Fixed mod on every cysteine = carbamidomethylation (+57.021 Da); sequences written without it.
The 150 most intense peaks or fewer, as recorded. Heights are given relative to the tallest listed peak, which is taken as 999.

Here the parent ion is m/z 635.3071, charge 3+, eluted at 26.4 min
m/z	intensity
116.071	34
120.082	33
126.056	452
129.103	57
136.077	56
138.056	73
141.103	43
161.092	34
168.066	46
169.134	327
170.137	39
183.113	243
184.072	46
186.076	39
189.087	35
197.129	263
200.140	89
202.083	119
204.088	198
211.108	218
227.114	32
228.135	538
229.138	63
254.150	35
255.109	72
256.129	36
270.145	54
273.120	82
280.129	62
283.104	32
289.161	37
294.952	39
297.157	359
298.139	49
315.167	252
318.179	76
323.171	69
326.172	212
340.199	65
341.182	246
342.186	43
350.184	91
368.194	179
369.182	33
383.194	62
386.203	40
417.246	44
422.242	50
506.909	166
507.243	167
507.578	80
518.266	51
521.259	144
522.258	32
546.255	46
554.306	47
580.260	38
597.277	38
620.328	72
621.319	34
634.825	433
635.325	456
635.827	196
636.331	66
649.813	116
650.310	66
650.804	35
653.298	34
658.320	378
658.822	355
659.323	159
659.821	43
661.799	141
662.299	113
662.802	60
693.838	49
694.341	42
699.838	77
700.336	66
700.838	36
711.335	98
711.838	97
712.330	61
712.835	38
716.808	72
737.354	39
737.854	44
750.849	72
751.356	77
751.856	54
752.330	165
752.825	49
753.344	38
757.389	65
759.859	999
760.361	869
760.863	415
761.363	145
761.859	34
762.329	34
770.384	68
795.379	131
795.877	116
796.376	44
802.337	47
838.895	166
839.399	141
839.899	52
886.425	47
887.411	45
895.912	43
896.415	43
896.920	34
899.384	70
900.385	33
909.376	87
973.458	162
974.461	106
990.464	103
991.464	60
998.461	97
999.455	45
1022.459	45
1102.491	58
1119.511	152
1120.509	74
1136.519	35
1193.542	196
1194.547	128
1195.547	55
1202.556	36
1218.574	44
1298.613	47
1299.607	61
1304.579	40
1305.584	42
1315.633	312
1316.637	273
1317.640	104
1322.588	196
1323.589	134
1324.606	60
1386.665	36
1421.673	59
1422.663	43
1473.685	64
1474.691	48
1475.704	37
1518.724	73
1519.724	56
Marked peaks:
521.259,y5
620.328,y6 +V
757.389,y7 +H
886.425,y8 +E
973.458,y9 +S
1136.519,y10 +Y
1193.542,y11 +G
597.277,y11^2+
1322.588,y12 +E
661.799,y12^2+
1421.673,y13 +V
711.335,y13^2+
1518.724,y14 +P
759.859,y14^2+
795.379,y15^2+ +A
838.895,y16^2+ +S
895.912,y17^2+ +N
228.135,b2 +LN
315.167,b3 +S
386.203,b4 +A
1119.511,y10-17
1304.579,y12-18
750.849,y14-18^2+
887.411,y17-17^2+
211.108,b2-17
297.157,b3-18
298.139,b3-17
368.194,b4-18
369.182,b4-17
751.356,b8-17
200.140,a2
169.134,internal PV-28
184.072,internal NS-18
197.129,internal PV
202.083,internal NS
255.109,internal NSA-18
256.129,internal SAP
273.120,internal NSA
326.172,internal PVE
383.194,internal PVEG
546.255,internal PVEGY
136.077,immonium Y
170.137,internal PV-28 isotope
229.138,b2 isotope
522.258,y5 isotope
662.299,y12^2+ isotope
662.802,y12^2+ 2nd isotope
711.838,y13^2+ isotope
760.361,y14^2+ isotope
760.863,y14^2+ 2nd isotope
761.363,y14^2+ 3rd isotope
795.877,y15^2+ isotope
796.376,y15^2+ 2nd isotope
839.399,y16^2+ isotope
839.899,y16^2+ 2nd isotope
896.415,y17^2+ isotope
896.920,y17^2+ 2nd isotope
974.461,y9 isotope
1120.509,y10-17 isotope
1194.547,y11 isotope
1195.547,y11 2nd isotope
1305.584,y12-18 isotope
1323.589,y12 isotope
1519.724,y14 isotope
Potential peptides:
- LNSAPVEGYSEHVGN(deam)KTT [99%]
Mods: deamidation on N15
Theoretical neutral mass: 1902.8959 Da
Error: +1.9 ppm
Explained intensity: 53%
Bonds covered: 13 of 17
Taxon: Homo sapiens
Observed mass: 1902.899 Da
Order not shown by the fragments: G14-T18

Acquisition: Species sampled: Homo sapiens. The peptide ions were fragmented by HCD.